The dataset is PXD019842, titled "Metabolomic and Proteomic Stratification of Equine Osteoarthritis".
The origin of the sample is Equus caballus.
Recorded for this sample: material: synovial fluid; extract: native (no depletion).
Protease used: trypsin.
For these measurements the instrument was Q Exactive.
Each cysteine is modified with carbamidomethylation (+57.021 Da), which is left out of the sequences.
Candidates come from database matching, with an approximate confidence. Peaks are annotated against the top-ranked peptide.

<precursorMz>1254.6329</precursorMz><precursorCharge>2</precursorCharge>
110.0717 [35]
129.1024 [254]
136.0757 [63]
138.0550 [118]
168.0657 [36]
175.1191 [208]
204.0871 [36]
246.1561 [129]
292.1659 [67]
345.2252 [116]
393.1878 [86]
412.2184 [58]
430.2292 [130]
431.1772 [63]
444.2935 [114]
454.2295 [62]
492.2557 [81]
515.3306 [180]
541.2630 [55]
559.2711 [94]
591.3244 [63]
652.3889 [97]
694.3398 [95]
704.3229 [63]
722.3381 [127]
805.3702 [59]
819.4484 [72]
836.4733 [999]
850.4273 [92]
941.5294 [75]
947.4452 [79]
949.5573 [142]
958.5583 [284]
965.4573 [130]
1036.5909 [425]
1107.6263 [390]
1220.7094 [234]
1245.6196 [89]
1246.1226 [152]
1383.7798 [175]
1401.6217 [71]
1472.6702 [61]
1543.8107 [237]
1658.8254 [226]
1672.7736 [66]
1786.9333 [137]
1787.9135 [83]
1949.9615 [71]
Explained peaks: 175.1191: y1 +R, 246.1561: y2 +A, 345.2252: y3 +V, 444.2935: y4 +V, 515.3306: y5 +A, 652.3889: y6 +H, 836.4733: y8 +PS, 949.5573: y9 +I, 1036.5909: y10 +S, 1107.6263: y11 +A, 1220.7094: y12 +L, 1383.7798: y13 +Y, 1543.8107: y14 +C, 1658.8254: y15 +D, 1786.9333: y16 +K, 430.2292: b4, 559.2711: b5 +E, 722.3381: b6 +Y, 850.4273: b7 +K, 965.4573: b8 +D, 1401.6217: b11 +CYL, 1472.6702: b12 +A, 1672.7736: b14 +SI, 819.4484: y8-NH3, 412.2184: b4-H2O, 541.2630: b5-H2O, 704.3229: b6-H2O, 947.4452: b8-H2O, 694.3398: a6, 1245.6196: prec-H2O(2+), 1246.1226: prec-NH3(2+), 292.1659: YK internal, 393.1878: PSHA internal, 431.1772: SVDE internal, 492.2557: PSHAV internal, 591.3244: PSHAVV internal, 110.0717: Imm-H, 136.0757: Imm-Y
Possible peptides: {"KSVDEYKDCYLASIPSHAVVAR": 0.99}
Monoisotopic mass: 2507.2479 Da; Mass error: +1.4 ppm; Share of listed intensity explained: 84%; Precursor neutral mass: 2507.251 Da; Order not shown by the fragments: K1-D4, P15-S16